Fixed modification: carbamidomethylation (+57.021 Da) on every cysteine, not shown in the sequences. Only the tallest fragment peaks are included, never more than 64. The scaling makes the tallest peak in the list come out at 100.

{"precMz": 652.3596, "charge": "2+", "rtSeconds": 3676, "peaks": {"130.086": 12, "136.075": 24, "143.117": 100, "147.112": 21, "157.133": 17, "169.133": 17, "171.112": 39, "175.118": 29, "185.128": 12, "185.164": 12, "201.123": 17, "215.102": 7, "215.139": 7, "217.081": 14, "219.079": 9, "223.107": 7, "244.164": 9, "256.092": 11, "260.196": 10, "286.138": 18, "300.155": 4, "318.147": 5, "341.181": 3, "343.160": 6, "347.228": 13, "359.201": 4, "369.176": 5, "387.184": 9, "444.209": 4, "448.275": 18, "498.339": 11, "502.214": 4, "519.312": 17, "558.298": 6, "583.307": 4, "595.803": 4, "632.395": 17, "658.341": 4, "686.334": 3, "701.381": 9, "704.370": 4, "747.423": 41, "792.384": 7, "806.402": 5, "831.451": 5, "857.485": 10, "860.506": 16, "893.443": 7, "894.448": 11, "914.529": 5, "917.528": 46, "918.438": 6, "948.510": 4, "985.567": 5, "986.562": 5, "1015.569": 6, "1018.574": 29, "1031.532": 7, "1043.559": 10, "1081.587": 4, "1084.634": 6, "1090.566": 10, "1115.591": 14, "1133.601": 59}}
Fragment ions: 147.112 y_1; 260.196 y_2; 347.228 y_3; 448.275 y_4; 519.312 y_5; 632.395 y_6; 747.423 y_7; 860.506 y_8; 917.528 y_9; 1018.574 y_10; 1133.601 y_11; 171.112 b_2; 286.138 b_3; 387.184 b_4; 444.209 b_5; 130.086 y_1-NH3; 1115.591 y_11-H2O; 558.298 y_11-H2O++; 369.176 b_4-H2O; 143.117 a_2; 157.133 internal LA-CO; 185.128 internal LA; 201.123 internal SL; 215.102 internal VD; 217.081 internal DT; 300.155 internal N[+0.9840]LA
Peptide call: AVDTGIN[+0.9840]LATSLK, 99%
Mods: deamidation on N7
Molecular formula: C56H98N14O21
Monoisotopic mass: 1302.7031 Da
Bond coverage: 11 of 12
Residues whose order the peaks leave open: A1-V2

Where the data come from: Proteins were digested with trypsin. What were the spectra measured on? Q Exactive.